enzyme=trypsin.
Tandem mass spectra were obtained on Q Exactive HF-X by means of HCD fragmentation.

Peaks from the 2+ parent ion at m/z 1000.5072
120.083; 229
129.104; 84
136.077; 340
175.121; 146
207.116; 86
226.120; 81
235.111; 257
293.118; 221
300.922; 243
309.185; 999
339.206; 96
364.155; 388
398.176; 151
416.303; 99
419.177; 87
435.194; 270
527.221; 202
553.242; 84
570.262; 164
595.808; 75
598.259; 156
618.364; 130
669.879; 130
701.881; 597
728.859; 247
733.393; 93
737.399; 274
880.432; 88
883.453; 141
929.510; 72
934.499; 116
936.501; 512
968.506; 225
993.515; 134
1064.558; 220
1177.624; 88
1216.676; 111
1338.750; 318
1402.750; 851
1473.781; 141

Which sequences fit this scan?
YAYEAPQLALM[+15.9949]DSDLKR
Reliability: high

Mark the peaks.
136.077 [imm(Y)]; 175.121 [y1]; 207.116 [a2]; 226.120 [PQ internal]; 235.111 [b2]; 293.118 [YE internal]; 339.206 [PQL internal]; 364.155 [AYE internal]; 398.176 [b3]; 416.303 [y3]; 435.194 [AYEA internal]; 527.221 [b4]; 570.262 [a5]; 598.259 [b5]; 618.364 [y5]; 669.879 [y12-CH4SO^2]; 701.881 [y12^2]; 733.393 [y6]; 737.399 [y13^2]; 880.432 [y7]; 883.453 [y15^2]; 929.510 [y8-CH4SO]; 968.506 [precursor-CH4SO^2]; 993.515 [y8]; 1064.558 [y9]; 1338.750 [y12-CH4SO]; 1402.750 [y12]; 1473.781 [y13]

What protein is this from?
Formate acetyltransferase (pflB, A0AAW9KBM5, Carnobacterium maltaromaticum), residues 493 to 509.